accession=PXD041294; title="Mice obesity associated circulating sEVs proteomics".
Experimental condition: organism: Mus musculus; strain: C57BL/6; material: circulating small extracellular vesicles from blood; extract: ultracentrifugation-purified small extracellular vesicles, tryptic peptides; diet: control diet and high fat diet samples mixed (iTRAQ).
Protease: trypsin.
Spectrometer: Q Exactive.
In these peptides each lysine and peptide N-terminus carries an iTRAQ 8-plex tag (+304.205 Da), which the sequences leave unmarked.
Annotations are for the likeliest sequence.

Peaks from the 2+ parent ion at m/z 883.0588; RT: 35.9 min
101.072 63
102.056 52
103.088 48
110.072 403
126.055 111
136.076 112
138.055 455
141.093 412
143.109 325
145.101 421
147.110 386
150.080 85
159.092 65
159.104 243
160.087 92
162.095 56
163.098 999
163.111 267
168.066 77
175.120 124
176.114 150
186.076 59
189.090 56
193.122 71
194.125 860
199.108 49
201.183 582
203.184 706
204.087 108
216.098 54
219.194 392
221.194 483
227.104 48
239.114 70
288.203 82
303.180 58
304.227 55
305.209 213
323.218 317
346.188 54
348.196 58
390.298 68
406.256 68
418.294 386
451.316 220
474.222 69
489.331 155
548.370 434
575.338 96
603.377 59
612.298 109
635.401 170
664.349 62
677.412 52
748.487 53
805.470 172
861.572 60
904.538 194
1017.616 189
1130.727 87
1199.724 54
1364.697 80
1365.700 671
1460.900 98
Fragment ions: y1 = 451.316 | y2 = 548.370 | y3 = 635.401 | y4 = 748.487 | y5 = 861.572 | b1 = 418.294 | b2 = 489.331 | b4 = 677.412 | b5 = 805.470 | b6 = 904.538 | b7 = 1017.616 | b9-H2O = 1199.724 | a1 = 390.298 | imm(Q) = 101.072
Best match: LATSQVLLSPK (confident)
Calculated monoisotopic mass: 1764.0970 Da
Precursor error: +3.4 ppm
Matched intensity: 18%
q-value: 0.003
Measured neutral mass: 1764.103 Da
Order taken from the database: T3-S4